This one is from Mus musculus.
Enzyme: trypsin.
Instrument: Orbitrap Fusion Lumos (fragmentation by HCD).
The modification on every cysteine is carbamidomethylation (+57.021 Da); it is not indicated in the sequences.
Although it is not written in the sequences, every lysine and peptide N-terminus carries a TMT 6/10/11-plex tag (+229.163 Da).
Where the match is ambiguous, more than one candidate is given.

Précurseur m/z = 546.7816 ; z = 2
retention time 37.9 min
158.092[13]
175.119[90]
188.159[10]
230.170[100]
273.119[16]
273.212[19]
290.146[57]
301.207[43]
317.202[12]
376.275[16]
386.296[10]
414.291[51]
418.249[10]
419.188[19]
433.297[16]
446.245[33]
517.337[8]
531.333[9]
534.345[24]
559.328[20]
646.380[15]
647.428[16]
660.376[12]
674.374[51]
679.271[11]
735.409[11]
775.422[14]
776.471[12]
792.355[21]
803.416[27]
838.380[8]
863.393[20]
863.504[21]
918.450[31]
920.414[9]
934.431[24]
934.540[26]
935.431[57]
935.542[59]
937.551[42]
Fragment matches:
y1 +R 175.119
y2 +D 290.146
y3 +E 419.188
y5 +ME 679.271
y6 +L 792.355
b1 +A 301.207
b2 +L 414.291
b4 +ME 674.374
b5 +E 803.416
b6 +D 918.450
y1-NH3 158.092
y2-NH3 273.119
a1 273.212
a2 386.296
a3 517.337
a4 646.380
a5 775.422
intact tag 230.170
Match: ALMEEDR - 0.95
Molecular formula: C42[13C]4H78N11[15N]O16S
Calculated monoisotopic mass: 1091.5484 Da
Mass error: +0.2 ppm
Bond coverage: 5 of 6
Neutral mass: 1091.549 Da
Residues whose order the peaks leave open: M3-E4